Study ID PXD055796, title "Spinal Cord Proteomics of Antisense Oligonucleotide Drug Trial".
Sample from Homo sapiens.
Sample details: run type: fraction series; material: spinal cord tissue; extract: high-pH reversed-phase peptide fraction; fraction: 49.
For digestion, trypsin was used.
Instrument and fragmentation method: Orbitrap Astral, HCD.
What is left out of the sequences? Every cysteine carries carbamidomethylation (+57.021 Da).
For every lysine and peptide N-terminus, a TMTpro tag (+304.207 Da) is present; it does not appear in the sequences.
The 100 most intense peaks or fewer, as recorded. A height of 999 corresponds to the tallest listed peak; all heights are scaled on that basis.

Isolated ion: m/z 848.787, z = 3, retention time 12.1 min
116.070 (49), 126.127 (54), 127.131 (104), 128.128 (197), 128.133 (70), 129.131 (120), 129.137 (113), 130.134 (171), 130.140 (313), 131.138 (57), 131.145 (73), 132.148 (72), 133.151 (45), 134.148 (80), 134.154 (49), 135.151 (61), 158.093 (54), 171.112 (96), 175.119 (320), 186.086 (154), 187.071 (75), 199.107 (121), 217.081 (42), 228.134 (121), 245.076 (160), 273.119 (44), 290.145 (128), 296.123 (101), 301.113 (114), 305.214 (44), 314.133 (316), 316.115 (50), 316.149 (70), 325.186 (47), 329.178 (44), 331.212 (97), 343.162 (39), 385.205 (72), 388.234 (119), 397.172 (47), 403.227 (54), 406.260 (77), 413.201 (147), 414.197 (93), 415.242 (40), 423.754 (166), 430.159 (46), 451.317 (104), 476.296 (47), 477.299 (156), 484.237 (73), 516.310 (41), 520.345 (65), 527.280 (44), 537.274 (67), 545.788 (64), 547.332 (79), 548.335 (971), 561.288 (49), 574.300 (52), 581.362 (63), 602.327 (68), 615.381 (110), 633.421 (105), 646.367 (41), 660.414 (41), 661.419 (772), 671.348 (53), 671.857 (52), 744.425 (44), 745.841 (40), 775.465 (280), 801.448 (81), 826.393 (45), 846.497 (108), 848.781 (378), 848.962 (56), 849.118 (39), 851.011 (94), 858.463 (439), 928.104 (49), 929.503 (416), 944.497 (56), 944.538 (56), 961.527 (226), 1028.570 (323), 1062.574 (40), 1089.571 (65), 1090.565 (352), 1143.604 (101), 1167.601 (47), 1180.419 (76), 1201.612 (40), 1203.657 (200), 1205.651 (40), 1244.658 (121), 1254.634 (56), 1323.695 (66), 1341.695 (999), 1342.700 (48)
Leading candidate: TAAINADELPTDVAGGEVLLDR (prob. 99%)
Modified residues: only the fixed ones | Molecular formula: C103[13C]7H183N27[15N]2O39 | Calculated mass: 2543.3404 Da | Cleavages seen: 21 of 21 | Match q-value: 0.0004 | Protein: Spectrin alpha chain, erythrocytic 1 (SPTA1, P02549) | Location: 390-411 | Observed mass: 2543.339 Da | Residues the ladder does not order: none
Identified fragments:
y13: 1341.695
b3: 548.335
b4: 661.419
y8: 858.463
y9: 929.503
parent+++: 848.781
b8: 1090.565
y10: 1028.570
y1: 175.119
int(PTD): 314.133
reporter ion: 130.140
b5: 775.465
b7: 961.527
b9: 1203.657
reporter ion: 128.128
reporter ion: 130.134
int(DE): 245.076
b2: 477.299
int(NA): 186.086
int(PTDV): 413.201
y2: 290.145
int(PT): 199.107
int(IN): 228.134
y12: 1244.658
reporter ion: 129.131
int(NAD): 301.113
reporter ion: 129.137
y5: 615.381
b6: 846.497
a4: 633.421
reporter ion: 127.131
int(PTD-H2O): 296.123
y11: 1143.604
int(VA): 171.112
int(INAD): 414.197
y7: 801.448
reporter ion: 134.148
b1: 406.260
int(AD): 187.071
int(PTDVA): 484.237
reporter ion: 131.145
reporter ion: 132.148
int(TDV): 316.149
reporter ion: 128.133
y13-H2O: 1323.695
a3: 520.345
reporter ion: 135.151
reporter ion: 131.138
b7-NH3: 944.497
y3: 403.227
reporter ion: 126.127
y1-NH3: 158.093
y13++: 671.348
int(ADE): 316.115
reporter ion: 134.154
y13 isotope: 1342.700
int(NADE): 430.159
reporter ion: 133.151
intact tag: 305.214
y6: 744.425
y2-NH3: 273.119
int(TD): 217.081
y4: 516.310
a8: 1062.574
int(DVAG): 343.162
parent+++ isotope: 849.118